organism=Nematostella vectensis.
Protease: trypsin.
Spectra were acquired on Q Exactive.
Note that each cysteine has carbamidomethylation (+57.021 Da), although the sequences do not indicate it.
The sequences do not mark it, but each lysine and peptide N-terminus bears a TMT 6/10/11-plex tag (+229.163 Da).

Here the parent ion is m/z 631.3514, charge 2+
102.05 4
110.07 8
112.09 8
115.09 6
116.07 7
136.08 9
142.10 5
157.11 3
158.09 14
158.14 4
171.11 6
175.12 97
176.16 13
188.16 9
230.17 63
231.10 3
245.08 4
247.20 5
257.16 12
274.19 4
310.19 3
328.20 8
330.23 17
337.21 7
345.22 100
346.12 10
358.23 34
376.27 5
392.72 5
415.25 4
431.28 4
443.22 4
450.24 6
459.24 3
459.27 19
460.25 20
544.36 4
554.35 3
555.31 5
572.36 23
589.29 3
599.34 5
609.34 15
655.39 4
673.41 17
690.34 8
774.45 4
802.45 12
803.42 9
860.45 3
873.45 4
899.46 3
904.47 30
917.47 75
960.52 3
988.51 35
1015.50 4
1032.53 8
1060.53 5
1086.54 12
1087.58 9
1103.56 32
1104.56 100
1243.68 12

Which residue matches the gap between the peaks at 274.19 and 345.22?
The distance between the peaks is 71.03, which fits the residue mass of alanine (A), 71.04.

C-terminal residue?
Arginine, written R.

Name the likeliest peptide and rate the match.
1) QTLTEDAVR (99%)

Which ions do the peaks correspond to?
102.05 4 imm(E)
110.07 8 unknown
112.09 8 imm(R-NH3)
115.09 6 unknown
116.07 7 unknown
136.08 9 unknown
142.10 5 unknown
157.11 3 y1-H2O
158.09 14 y1-NH3
158.14 4 unknown
171.11 6 internal AV
175.12 97 y1
176.16 13 unknown
188.16 9 unknown
230.17 63 whole tag
231.10 3 internal TE
245.08 4 internal ED
247.20 5 unknown
257.16 12 y2-NH3
274.19 4 y2
310.19 3 unknown
328.20 8 y3-NH3
330.23 17 a1
337.21 7 unknown
345.22 100 y3
346.12 10 internal TED
358.23 34 b1
376.27 5 unknown
392.72 5 unknown
415.25 4 unknown
431.28 4 a2
443.22 4 y4-NH3
450.24 6 unknown
459.24 3 unknown
459.27 19 b2
460.25 20 y4
544.36 4 a3
554.35 3 b3-H2O
555.31 5 unknown
572.36 23 b3
589.29 3 y5
599.34 5 unknown
609.34 15 unknown
655.39 4 b4-H2O
673.41 17 b4
690.34 8 y6
774.45 4 a5
802.45 12 b5
803.42 9 y7
860.45 3 unknown
873.45 4 unknown
899.46 3 b6-H2O
904.47 30 y8
917.47 75 b6
960.52 3 a7
988.51 35 b7
1015.50 4 unknown
1032.53 8 unknown
1060.53 5 unknown
1086.54 12 unknown
1087.58 9 b8
1103.56 32 unknown
1104.56 100 unknown
1243.68 12 unknown

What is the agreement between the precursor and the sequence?
The calculated value is m/z 631.3511, and the resulting error is +0.5 ppm.